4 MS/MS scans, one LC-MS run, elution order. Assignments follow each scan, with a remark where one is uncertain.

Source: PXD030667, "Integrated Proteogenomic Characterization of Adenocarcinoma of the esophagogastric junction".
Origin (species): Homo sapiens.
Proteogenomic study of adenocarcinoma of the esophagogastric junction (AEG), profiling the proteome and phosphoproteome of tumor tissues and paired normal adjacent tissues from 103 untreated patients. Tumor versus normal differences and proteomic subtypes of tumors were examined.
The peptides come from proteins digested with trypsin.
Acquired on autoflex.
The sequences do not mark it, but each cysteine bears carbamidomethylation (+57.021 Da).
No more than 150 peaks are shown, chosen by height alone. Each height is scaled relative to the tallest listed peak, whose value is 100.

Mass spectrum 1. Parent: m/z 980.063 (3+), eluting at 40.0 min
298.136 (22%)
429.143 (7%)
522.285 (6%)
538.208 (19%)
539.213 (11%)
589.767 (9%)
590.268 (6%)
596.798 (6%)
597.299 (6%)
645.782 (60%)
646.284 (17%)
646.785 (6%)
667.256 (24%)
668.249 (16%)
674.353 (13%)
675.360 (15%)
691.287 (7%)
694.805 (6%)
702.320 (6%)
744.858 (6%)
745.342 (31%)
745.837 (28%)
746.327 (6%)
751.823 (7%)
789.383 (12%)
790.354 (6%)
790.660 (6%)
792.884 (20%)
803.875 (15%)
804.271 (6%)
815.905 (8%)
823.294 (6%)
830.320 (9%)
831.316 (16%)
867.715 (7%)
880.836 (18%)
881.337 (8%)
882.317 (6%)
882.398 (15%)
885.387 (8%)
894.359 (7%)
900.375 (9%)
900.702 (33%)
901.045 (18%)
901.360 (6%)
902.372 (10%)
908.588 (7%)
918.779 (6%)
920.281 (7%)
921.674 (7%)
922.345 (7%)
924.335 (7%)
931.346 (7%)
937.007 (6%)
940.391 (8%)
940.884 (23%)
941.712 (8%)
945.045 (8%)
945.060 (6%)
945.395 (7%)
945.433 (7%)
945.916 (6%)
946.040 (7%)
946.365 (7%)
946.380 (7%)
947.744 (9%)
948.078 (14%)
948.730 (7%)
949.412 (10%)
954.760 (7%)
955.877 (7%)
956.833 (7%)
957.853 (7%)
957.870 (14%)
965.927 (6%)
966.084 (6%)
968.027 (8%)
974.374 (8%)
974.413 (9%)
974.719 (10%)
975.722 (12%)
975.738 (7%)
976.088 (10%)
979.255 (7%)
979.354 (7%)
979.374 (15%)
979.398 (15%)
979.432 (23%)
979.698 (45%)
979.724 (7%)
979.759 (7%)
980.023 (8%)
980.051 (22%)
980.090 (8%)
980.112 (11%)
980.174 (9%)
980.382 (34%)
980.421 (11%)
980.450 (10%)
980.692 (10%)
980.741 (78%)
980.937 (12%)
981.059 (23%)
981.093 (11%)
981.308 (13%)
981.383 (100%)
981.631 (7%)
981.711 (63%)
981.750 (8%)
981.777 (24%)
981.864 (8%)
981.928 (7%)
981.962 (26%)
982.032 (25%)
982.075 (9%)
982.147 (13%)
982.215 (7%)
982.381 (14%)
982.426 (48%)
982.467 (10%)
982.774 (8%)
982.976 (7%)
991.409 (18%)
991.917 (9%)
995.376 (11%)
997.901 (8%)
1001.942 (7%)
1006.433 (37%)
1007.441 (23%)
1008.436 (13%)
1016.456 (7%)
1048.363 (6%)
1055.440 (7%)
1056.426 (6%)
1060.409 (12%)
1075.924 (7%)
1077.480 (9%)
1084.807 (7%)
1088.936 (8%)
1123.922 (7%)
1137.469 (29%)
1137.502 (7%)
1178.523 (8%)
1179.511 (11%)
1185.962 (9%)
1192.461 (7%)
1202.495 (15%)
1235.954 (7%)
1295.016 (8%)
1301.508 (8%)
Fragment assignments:
* 674.353 = y7
* 789.383 = y8
* 949.412 = y9
* 1006.433 = y10
* 1077.480 = y11
* 1178.523 = y12
* 589.767 = y12++
* 745.342 = y15++
* 945.916 = y19++
* 894.359 = y26+++
* 1048.363 = b10
* 1001.942 = y20-NH3++
* 974.374 = prec-NH3+++
* 590.268 = y12++ isotope
* 745.837 = y15++ isotope
* 1007.441 = y10 isotope
* 1008.436 = y10 2nd isotope
First choice: AGEPNS(+79.97)PDAEEANSPDVTAGCDPAGVHPP
Match probability: 0.90
Not ruled out: nothing close
Matched intensity: 12%
Cleavages seen: 9 of 28
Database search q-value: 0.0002

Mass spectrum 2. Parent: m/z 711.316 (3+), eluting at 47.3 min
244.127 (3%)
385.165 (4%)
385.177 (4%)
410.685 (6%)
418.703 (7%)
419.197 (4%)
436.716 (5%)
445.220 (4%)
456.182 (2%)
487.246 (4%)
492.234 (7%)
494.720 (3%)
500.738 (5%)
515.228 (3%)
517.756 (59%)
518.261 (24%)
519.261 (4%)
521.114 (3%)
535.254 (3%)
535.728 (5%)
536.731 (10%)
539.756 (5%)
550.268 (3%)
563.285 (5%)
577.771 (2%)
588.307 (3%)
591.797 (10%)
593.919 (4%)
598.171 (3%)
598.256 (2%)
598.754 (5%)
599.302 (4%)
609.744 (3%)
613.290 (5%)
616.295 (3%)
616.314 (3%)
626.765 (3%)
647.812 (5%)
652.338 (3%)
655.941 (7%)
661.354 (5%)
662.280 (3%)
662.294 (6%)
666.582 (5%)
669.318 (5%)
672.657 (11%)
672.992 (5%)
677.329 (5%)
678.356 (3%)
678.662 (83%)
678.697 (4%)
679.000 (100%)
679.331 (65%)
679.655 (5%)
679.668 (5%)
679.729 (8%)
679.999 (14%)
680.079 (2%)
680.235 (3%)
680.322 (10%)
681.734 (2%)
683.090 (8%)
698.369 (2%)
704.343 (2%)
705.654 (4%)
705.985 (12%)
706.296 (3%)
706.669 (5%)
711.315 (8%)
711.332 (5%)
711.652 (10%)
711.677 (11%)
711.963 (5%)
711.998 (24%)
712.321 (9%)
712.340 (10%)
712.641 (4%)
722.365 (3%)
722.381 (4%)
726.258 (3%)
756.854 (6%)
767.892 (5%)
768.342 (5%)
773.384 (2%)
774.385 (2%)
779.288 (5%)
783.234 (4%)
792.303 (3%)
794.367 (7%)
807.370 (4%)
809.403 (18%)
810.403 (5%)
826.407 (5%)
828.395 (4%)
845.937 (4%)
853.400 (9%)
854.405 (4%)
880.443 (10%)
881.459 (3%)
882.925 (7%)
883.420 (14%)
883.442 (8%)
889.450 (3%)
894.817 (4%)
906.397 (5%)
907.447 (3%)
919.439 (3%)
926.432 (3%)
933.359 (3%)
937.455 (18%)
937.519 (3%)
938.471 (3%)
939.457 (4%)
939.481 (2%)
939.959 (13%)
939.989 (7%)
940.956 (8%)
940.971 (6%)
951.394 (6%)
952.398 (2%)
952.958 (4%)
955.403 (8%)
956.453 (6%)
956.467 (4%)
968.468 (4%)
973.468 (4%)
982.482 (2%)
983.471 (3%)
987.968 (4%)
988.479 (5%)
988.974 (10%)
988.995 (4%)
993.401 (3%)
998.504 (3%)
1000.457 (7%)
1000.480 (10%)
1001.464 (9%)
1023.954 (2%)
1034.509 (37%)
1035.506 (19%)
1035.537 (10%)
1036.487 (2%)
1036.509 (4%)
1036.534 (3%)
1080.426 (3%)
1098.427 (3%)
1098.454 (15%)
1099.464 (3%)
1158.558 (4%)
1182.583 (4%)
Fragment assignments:
* 722.365 = y6
* 809.403 = y7
* 880.443 = y8
* 937.455 = y9
* 1034.509 = y10
* 517.756 = y10++
* 767.892 = y14++
* 882.925 = y16++
* 939.457 = y17++
* 598.171 = b5
* 726.258 = b6
* 951.394 = b8
* 1098.454 = b9
* 598.256 = b10++
* 626.765 = b11++
* 662.280 = b12++
* 244.127 = y2-H2O
* 704.343 = y6-H2O
* 919.439 = y9-H2O
* 385.177 = b4-H3PO4
* 853.400 = b8-H3PO4
* 933.359 = b8-H2O
* 1000.480 = b9-H3PO4
* 1080.426 = b9-H2O
* 500.738 = b9-H3PO4++
* 577.771 = b11-H3PO4++
* 613.290 = b12-H3PO4++
* 756.854 = b15-H3PO4++
* 678.662 = prec-H3PO4+++
* 705.654 = prec-NH3+++
* 711.315 = prec+++
* 518.261 = y10++ isotope
* 679.000 = prec-H3PO4+++ isotope
* 679.331 = prec-H3PO4+++ 2nd isotope
* 679.668 = prec-H3PO4+++ 3rd isotope
* 711.652 = prec+++ isotope
* 810.403 = y7 isotope
* 854.405 = b8-H3PO4 isotope
* 883.420 = y16++ isotope
* 952.398 = b8 isotope
* 1035.506 = y10 isotope
* 1036.509 = y10 2nd isotope
* 1099.464 = b9 isotope
First choice: S(+79.97)SLDDKPQFPGASAEFIDK
Match probability: 0.50
Not ruled out: SS(+79.97)LDDKPQFPGASAEFIDK (0.50)

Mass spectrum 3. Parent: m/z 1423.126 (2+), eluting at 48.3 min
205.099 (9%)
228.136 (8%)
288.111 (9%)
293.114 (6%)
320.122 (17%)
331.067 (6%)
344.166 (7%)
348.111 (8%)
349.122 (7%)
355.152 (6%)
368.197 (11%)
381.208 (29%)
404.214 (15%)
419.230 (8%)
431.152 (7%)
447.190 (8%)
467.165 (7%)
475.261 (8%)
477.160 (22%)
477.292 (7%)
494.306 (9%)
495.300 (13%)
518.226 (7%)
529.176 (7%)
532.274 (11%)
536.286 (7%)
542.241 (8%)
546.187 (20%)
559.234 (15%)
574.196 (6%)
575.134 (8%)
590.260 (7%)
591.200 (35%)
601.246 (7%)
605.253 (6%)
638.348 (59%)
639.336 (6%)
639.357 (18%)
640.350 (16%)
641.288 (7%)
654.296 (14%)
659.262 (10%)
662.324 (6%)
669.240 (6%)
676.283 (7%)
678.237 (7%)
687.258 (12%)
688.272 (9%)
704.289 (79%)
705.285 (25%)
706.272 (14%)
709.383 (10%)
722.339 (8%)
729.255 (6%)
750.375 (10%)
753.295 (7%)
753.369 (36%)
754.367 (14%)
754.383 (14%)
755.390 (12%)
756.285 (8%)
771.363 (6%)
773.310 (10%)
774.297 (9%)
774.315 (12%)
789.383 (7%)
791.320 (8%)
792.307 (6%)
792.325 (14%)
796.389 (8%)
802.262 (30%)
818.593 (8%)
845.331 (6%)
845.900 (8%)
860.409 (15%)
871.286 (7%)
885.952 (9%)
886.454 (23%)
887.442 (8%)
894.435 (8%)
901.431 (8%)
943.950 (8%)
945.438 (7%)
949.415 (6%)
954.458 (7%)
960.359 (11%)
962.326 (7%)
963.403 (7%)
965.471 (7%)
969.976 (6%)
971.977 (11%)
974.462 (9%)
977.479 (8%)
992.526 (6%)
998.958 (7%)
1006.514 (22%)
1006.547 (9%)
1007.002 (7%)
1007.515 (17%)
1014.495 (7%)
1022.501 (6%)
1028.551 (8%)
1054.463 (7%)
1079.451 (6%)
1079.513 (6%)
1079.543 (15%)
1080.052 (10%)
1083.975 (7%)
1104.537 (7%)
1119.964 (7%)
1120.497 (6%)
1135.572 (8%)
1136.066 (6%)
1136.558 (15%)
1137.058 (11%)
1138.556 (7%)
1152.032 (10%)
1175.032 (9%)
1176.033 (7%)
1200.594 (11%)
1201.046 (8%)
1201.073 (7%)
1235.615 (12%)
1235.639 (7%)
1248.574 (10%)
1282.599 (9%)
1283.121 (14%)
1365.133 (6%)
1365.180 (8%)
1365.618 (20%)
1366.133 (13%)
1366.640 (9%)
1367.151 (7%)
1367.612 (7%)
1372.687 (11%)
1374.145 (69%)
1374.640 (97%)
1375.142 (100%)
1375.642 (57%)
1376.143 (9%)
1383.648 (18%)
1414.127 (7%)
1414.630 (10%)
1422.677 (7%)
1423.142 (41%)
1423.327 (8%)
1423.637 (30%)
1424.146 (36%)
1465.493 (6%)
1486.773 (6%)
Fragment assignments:
* 381.208 = y3
* 494.306 = y4
* 638.348 = y6
* 753.369 = y7
* 1006.514 = y10
* 1235.615 = y12
* 1372.687 = y13
* 885.952 = y17++
* 1022.501 = y20++
* 1200.594 = y23++
* 1365.618 = y25++
* 575.134 = b4
* 802.262 = b6
* 969.976 = y19-H2O++
* 348.111 = b3-H3PO4
* 477.160 = b4-H3PO4
* 591.200 = b5-H3PO4
* 704.289 = b6-H3PO4
* 791.320 = b7-H3PO4
* 871.286 = b7-H2O
* 1083.975 = b21-H3PO4++
* 1374.145 = prec-H3PO4++
* 1414.127 = prec-H2O++
* 754.367 = y7 isotope
* 1007.515 = y10 isotope
* 1374.640 = prec-H3PO4++ isotope
* 1375.142 = prec-H3PO4++ 2nd isotope
* 1375.642 = prec-H3PO4++ 3rd isotope
* 1414.630 = prec-H2O++ isotope
First choice: DS(+79.97)YENLSADGEVLHTQGPVDGSLYAK
Match probability: 0.99
Not ruled out: nothing close
Matched intensity: 41%
Cleavages seen: 12 of 25
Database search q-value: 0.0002

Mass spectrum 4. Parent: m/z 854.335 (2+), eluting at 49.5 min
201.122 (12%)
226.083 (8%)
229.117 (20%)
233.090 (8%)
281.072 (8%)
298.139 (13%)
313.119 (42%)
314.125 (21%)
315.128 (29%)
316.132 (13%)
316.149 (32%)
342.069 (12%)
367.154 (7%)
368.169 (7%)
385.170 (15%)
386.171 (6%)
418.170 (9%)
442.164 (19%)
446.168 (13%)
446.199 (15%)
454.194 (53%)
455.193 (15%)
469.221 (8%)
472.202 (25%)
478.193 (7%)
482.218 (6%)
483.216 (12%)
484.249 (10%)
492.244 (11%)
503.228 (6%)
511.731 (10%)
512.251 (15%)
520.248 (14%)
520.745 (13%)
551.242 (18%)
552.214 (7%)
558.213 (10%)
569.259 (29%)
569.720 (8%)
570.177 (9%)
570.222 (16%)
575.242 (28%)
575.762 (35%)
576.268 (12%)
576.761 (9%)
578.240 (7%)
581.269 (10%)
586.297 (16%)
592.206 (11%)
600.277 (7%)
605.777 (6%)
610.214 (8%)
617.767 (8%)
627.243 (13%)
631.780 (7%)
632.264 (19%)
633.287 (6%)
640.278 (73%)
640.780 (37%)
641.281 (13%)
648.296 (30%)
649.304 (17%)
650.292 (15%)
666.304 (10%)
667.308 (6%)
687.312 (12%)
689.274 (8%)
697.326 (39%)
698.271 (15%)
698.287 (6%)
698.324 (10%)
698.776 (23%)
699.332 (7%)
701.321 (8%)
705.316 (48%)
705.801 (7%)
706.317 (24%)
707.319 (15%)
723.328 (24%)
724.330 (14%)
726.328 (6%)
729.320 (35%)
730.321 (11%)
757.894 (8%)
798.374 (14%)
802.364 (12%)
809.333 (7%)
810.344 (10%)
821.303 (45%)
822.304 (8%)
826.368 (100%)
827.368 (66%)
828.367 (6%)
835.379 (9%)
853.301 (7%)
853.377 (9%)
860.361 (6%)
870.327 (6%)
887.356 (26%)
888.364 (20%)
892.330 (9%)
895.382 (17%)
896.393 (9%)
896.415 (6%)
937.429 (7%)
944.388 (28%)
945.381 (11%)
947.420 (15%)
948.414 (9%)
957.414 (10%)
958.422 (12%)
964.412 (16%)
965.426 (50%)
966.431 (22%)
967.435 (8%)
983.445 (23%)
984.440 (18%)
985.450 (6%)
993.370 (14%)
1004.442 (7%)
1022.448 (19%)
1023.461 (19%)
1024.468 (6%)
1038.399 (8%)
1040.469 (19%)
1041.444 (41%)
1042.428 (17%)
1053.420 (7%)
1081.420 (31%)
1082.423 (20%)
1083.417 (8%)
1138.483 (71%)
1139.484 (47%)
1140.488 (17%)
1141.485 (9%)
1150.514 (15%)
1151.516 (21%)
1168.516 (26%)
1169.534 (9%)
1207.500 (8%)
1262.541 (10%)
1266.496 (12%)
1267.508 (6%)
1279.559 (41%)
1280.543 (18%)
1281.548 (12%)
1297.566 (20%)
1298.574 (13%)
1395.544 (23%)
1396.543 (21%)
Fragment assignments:
* 313.119 = y2
* 442.164 = y3
* 570.222 = y4
* 627.243 = y5
* 887.356 = y7
* 944.388 = y8
* 1041.444 = y9
* 1138.483 = y10
* 229.117 = b2
* 316.149 = b3
* 570.177 = b5
* 821.303 = b8
* 1081.420 = b10
* 1266.496 = b12
* 1395.544 = b13
* 552.214 = y4-H2O
* 610.214 = y5-NH3
* 870.327 = y7-NH3
* 1207.500 = y11-H3PO4
* 298.139 = b3-H2O
* 385.170 = b4-H2O
* 472.202 = b5-H3PO4
* 569.259 = b6-H3PO4
* 666.304 = b7-H3PO4
* 723.328 = b8-H3PO4
* 983.445 = b10-H3PO4
* 1040.469 = b11-H3PO4
* 1168.516 = b12-H3PO4
* 1297.566 = b13-H3PO4
* 201.122 = a2
* 1053.420 = a10
* 315.128 = int GQE
* 342.069 = int SSS(+79.97)
* 446.168 = int GQEM
* 446.199 = int PYGQ
* 478.193 = int YGQE
* 512.251 = int PPGPY
* 575.242 = int PYGQE
* 600.277 = int PGPYGQ
* 314.125 = y2 isotope
* 316.132 = int GQE isotope
* 386.171 = b4-H2O isotope
* 667.308 = b7-H3PO4 isotope
* 724.330 = b8-H3PO4 isotope
* 822.304 = b8 isotope
* 888.364 = y7 isotope
* 1082.423 = b10 isotope
* 1083.417 = b10 2nd isotope
* 1139.484 = y10 isotope
* 1140.488 = y10 2nd isotope
* 1141.485 = y10 3rd isotope
* 1267.508 = b12 isotope
* 1298.574 = b13-H3PO4 isotope
* 1396.543 = b13 isotope
First choice: DLSSS(+79.97)PPGPYGQEMY
Match probability: 0.60
Not ruled out: DLSS(+79.97)SPPGPYGQEMY (0.25); DLS(+79.97)SSPPGPYGQEMY (0.10)